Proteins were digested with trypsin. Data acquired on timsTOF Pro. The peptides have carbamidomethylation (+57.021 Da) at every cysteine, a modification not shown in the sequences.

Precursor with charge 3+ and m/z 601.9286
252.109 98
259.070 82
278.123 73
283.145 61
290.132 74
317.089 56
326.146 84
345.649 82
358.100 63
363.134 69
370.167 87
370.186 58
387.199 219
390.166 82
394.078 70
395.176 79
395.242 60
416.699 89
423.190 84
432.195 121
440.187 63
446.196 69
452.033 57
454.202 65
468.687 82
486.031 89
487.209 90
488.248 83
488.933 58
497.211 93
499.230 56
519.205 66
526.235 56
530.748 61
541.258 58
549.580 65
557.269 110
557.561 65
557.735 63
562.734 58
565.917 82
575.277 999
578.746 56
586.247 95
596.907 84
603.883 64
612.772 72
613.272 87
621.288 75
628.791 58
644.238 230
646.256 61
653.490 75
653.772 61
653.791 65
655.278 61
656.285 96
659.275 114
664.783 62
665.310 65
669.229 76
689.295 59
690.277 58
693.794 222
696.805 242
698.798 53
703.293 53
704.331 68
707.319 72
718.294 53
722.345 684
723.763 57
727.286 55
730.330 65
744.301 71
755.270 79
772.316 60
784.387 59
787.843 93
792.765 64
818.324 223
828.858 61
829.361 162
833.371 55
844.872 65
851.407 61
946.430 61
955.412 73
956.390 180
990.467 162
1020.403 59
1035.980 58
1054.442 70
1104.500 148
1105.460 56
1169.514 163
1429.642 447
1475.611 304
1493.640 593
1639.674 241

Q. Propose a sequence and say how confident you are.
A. FYTSHNGM[+15.9949]QFSTPDR, probability 99%

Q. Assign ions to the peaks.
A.
  387.199 y3
  488.248 y4
  575.277 y5
  722.345 y6
  499.230 y8^2
  696.805 y12^2
  1493.640 y13
  828.858 y14^2
  370.167 y3-17
  557.269 y5-18
  704.331 y6-18
  833.371 y7-17
  416.699 y7-18^2
  990.467 y9-64
  1104.500 y10-64
  1429.642 y13-64
  1475.611 y13-18
  1639.674 y14-17
  395.176 b7-18^2
  468.687 b8-18^2
  283.145 a2
  326.146 TSH internal
  440.187 TSHN internal

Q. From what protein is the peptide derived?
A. Fibrinogen gamma chain (A0A8C1W632, Cyprinus carpio), residues 310 to 324 (not unique: other genes encoding it, 5).

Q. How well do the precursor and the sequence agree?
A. Expected m/z 601.9300; deviation -2.4 ppm.

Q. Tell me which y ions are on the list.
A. y3, y4, y5, y6, y8, y12, y13 and y14.

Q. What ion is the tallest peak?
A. The ion observed at m/z 575.277 is y5. It represents the last 5 residues (STPDR), charge 1+.